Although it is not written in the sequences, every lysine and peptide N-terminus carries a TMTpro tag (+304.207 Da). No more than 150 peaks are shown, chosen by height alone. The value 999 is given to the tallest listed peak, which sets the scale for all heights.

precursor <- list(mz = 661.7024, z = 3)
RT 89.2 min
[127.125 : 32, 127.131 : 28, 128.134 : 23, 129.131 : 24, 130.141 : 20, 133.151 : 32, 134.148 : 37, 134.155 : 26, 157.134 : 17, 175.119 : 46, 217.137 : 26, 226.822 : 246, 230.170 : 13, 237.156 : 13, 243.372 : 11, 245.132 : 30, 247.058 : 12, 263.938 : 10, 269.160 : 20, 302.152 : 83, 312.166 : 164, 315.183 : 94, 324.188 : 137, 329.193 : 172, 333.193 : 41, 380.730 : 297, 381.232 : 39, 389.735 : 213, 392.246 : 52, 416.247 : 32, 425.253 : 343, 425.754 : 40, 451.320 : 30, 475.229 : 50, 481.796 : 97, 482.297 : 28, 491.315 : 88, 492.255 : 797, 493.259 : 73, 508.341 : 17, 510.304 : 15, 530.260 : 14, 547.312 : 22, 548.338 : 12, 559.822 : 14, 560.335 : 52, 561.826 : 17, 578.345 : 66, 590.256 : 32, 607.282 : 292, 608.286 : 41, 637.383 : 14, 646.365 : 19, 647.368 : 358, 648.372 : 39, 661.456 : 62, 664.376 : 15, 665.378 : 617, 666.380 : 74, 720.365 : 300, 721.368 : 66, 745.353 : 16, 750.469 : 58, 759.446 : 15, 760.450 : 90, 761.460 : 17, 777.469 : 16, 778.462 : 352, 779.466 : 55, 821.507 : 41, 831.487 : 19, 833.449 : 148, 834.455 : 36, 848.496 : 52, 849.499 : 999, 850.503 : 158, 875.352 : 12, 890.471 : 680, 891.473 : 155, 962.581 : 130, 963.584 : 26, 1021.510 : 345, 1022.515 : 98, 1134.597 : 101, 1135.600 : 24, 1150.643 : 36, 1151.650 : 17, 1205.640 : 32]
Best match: SVSSLAIMGLIDYPGR
Match confidence: very high, 99%
Mods: only the fixed ones; Molecular formula: C82[13C]7H148N20[15N]2O26S; Precursor error: +1.1 ppm; Explained intensity: 78%; Bond coverage: 14 of 15; Precursor neutral mass: 1982.085 Da; Order not shown by the fragments: P14-G15
Fragment ions: reporter ion 127.125, reporter ion 127.131, reporter ion 128.134, reporter ion 129.131, reporter ion 130.141, reporter ion 133.151, reporter ion 134.148, reporter ion 134.155, y1 175.119, int. IM-CO 217.137, int. IM 245.132, int. IMG 302.152, y3-NH3 312.166, y3 329.193, b1 392.246, y4-NH3 475.229, b2 491.315, y4 492.255, y4 13C 493.259, b3-H2O 560.335, b3 578.345, y5-NH3 590.256, y5 607.282, y5 13C 608.286, a4 637.383, b4-H2O 647.368, b4-H2O 13C 648.372, b4 665.378, b4 13C 666.380, y6 720.365, y6 13C 721.368, a5 750.469, b5-H2O 760.450, b5-H2O 13C 761.460, b5 778.462, b5 13C 779.466, a6 821.507, b6-H2O 831.487, y7 833.449, y7 13C 834.455, b6 849.499, b6 13C 850.503, y8 890.471, y8 13C 891.473, b7 962.581, b7 13C 963.584, y9 1021.510, y9 13C 1022.515, y10 1134.597, y10 13C 1135.600, b9 1150.643, b9 13C 1151.650, y11 1205.640

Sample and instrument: For digestion, trypsin was used. Instrument for these spectra: Orbitrap Fusion Lumos.